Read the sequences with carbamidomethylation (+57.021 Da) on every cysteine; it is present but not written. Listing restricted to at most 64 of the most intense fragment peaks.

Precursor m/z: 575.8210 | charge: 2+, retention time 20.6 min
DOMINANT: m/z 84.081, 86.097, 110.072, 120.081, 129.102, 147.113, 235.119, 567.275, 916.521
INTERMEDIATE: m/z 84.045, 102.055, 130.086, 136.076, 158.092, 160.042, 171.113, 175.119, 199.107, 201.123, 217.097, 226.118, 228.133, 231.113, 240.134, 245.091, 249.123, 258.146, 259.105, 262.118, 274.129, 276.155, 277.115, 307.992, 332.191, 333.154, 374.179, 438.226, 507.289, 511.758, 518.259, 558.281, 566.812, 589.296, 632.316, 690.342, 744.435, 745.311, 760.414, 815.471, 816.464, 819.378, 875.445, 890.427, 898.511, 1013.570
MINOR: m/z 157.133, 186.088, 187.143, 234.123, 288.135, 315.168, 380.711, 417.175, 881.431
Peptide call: HPTAGTVAIGAR
Est. probability: 90%
Modifications: none
Theoretical neutral mass: 1149.6255 Da
Share of listed intensity explained: 40%
Backbone bonds with an ion: 5 of 11
Observed mass: 1149.627 Da
Stretches of unproven order: G5-A11
Marked peaks:
- imm. L/I, 86.097
- imm. H, 110.072
- y1-NH3, 158.092
- y1, 175.119
- b2, 235.119
- int. GTV-H2O, 240.134
- int. GTV, 258.146
- y11++, 507.289
- prec-H2O++, 566.812
- y8, 744.435
- y9, 815.471
- y10-H2O, 898.511
- y10, 916.521
- y11, 1013.570
Further peaks fit a co-eluting peptide: FNAETAGENAK (2+), giving y1 147.113, b2 262.118, y3 332.191, b3 333.154, y5 518.259, y6 589.296, y7 690.342, y8 819.378

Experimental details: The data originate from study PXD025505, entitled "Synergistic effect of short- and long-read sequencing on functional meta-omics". Conditions of this sample: organism: human gut metagenome; material: feces; clinical group: healthy; extract: protein fraction from sequential DNA/RNA/protein extraction, in-gel tryptic digest. Cleavage enzyme: trypsin. Data acquired on Q Exactive HF.